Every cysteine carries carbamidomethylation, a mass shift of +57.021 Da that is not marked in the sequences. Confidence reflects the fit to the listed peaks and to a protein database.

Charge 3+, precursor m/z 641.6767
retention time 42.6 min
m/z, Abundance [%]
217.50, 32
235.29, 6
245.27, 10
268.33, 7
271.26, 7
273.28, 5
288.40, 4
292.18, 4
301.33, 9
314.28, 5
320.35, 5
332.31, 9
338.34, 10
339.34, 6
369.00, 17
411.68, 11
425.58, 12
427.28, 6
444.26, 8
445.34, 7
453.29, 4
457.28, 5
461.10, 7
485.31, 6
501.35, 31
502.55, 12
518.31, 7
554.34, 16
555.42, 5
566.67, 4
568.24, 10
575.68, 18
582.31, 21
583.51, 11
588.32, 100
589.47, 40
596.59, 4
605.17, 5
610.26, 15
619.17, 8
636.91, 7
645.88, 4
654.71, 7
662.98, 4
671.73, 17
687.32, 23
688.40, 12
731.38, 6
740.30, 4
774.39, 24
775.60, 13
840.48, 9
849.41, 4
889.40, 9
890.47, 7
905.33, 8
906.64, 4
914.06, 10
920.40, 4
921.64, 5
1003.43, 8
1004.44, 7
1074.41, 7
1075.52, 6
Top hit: PFSLHPGLANDSVSGGVIR
Conf.: near certain
PTMs: none; Intensity explained: 61%; Precursor neutral mass: 1922.008 Da
Fragment ions: [(588.32, "y6"), (589.47, "y6 isotope"), (501.35, "y5"), (774.39, "y8"), (687.32, "y7"), (582.31, "b5"), (575.68, "b11^2"), (671.73, "y14^2"), (369.00, "b7^2"), (554.34, "a5 or y17-H2O^3"), (610.26, "b12-NH3^2 or b12-H2O^2"), (425.58, "b8^2"), (688.40, "y7 isotope"), (583.51, "b5 isotope"), (245.27, "b2"), (889.40, "y9"), (332.31, "b3"), (444.26, "y4"), (1003.43, "y10"), (619.17, "b12^2"), (271.26, "y2-NH3"), (1074.41, "y11"), (1075.52, "y11 isotope"), (849.41, "b8"), (920.40, "b9")]

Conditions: The sample was sourced from Bacillus subtilis subsp. subtilis NCIB 3610 = ATCC 6051 = DSM 10. The sample: strain: NCIB 3610; material: pellicle biofilm cells; time: 28 h. The digest was prepared with trypsin. Fragmented using HCD. Expect fragment mass errors of up to 0.5 m/z.